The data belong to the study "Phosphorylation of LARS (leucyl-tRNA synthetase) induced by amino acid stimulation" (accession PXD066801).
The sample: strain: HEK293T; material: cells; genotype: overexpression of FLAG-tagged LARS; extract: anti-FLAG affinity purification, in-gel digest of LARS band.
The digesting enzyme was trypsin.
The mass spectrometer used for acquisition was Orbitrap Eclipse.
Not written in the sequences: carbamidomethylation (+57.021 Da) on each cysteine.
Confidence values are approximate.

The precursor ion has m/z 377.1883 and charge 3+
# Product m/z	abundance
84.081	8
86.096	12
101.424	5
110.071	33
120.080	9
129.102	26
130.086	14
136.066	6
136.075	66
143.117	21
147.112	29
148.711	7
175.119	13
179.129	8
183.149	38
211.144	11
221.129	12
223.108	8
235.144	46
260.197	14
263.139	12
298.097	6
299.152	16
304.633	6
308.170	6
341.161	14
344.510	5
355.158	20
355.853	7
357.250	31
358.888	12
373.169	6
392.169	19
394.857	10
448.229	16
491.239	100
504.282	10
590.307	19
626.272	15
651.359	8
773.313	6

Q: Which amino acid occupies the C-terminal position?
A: K, lysine.

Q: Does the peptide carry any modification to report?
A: Yes, it carries oxidation on M7.

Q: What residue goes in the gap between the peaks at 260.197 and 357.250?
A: The gap is 97.053, which matches proline (P), residue mass 97.053.

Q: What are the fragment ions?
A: immonium K-NH3 84.081, immonium L/I 86.096, immonium H 110.071, y1-H2O 129.102, y1-NH3 130.086, a2 143.117, y1 147.112, y3++ 179.129, y2 260.197, b6-H2O++ 304.633, b3 308.170, precursor-CH4SO+++ 355.853, y3 357.250, y4 504.282, b6 626.272, b7 773.313

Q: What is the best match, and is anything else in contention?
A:
1) GLHCTGM[Oxidation]PIK, 0.99